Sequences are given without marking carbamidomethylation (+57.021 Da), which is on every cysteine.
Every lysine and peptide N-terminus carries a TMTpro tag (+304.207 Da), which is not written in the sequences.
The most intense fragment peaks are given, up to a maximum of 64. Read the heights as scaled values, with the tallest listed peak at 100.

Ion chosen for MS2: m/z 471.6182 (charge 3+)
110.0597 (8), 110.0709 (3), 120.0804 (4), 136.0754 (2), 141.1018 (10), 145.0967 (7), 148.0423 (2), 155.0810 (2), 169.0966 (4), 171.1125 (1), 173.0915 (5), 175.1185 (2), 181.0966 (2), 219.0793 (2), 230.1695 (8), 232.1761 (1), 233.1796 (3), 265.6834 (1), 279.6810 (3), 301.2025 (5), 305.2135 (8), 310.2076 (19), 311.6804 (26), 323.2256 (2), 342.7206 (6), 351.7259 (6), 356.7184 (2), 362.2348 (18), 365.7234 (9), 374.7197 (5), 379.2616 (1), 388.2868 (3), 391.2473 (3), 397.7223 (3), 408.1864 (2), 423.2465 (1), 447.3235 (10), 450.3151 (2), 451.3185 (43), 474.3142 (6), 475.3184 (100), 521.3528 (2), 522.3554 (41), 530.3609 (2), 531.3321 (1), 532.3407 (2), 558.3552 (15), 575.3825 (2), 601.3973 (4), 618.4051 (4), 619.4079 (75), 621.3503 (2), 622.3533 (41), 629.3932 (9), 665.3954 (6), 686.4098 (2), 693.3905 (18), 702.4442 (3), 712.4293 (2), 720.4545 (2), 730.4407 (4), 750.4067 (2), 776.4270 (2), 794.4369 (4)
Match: GLM[+15.9949]ATPAK (confidence 0.99)
Chemical formula: C50[13C]14H111N11[15N]4O17S
Calculated mass: 1411.8354 Da
Intensity explained: 77%
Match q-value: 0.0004
Explained peaks:
- y1 +K, 451.3185
- y2 +A, 522.3554
- y3 +P, 619.4079
- y3^2, 310.2076
- y4 +T, 720.4545
- b1 +G, 362.2348
- b2 +L, 475.3184
- b3 +M[+15.9949], 622.3533
- b4 +A, 693.3905
- b5 +T, 794.4369
- y3-18, 601.3973
- y4-18, 702.4442
- y4-18^2, 351.7259
- b3-64, 558.3552
- b4-64, 629.3932
- b5-64, 730.4407
- b5-18, 776.4270
- a2, 447.3235
- a4, 665.3954
- int PA-28, 141.1018
- int AT-28, 145.0967
- int AT-18, 155.0810
- int PA, 169.0966
- int AT, 173.0915
- int M[+15.9949]A, 219.0793
- whole tag, 305.2135

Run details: Sample from Homo sapiens. The protein sample was treated with trypsin for digestion. Measured on Orbitrap Exploris 480 (HCD).